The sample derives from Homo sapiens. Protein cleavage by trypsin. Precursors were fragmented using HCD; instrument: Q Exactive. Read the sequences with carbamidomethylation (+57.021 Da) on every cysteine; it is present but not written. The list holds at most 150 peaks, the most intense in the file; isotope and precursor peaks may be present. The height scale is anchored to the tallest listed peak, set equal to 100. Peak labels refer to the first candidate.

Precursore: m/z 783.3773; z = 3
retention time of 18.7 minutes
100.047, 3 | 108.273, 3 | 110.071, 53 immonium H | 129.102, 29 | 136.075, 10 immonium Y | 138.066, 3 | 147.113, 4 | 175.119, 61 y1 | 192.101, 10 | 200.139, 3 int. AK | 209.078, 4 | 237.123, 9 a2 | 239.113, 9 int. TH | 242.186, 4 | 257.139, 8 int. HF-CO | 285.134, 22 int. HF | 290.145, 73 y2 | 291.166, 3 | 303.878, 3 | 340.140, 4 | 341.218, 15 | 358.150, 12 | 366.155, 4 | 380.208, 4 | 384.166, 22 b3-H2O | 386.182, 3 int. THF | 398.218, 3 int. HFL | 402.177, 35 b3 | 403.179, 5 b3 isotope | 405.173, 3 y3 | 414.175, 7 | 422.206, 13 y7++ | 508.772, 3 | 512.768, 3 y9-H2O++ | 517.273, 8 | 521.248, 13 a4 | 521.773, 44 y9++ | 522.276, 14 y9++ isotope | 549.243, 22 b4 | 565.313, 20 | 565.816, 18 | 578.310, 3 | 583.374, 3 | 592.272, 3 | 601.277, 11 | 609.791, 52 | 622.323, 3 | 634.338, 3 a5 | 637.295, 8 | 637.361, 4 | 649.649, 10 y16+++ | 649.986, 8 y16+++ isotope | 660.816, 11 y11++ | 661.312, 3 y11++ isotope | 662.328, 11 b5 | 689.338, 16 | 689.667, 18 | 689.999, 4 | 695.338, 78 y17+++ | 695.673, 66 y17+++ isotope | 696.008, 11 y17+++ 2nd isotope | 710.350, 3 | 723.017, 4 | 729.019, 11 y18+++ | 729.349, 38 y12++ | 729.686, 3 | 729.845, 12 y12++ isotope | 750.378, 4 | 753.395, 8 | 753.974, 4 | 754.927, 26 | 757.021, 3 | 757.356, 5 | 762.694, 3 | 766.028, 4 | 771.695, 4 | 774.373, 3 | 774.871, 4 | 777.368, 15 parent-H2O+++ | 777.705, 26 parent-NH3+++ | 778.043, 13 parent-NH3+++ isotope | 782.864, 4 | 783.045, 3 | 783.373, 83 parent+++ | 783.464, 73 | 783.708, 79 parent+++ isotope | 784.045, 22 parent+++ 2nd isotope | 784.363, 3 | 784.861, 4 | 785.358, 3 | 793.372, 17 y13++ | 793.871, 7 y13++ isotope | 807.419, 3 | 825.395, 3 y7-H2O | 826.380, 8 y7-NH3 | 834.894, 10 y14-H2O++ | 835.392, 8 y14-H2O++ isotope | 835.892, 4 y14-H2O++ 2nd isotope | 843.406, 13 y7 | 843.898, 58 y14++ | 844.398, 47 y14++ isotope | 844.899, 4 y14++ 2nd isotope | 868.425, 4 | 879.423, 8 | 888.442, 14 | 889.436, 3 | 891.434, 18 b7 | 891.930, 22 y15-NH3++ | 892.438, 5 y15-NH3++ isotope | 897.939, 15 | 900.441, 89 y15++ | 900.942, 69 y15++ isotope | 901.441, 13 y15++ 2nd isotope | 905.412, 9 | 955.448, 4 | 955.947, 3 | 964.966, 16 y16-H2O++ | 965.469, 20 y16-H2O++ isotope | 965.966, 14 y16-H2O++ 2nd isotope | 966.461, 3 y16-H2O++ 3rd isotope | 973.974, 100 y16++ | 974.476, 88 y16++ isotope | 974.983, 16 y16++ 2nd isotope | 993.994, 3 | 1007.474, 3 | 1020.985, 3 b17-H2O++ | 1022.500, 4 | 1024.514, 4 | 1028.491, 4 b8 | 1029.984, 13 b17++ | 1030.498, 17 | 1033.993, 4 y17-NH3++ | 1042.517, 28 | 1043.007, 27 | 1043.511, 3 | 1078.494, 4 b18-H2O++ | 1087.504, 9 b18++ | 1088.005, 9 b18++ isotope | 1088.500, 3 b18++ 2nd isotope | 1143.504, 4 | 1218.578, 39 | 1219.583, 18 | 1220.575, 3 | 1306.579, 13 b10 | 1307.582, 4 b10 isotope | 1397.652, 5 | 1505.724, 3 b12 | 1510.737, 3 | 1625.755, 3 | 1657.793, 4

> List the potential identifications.
YTHFLTQHYDAKPQGRDDR (prob. 0.99)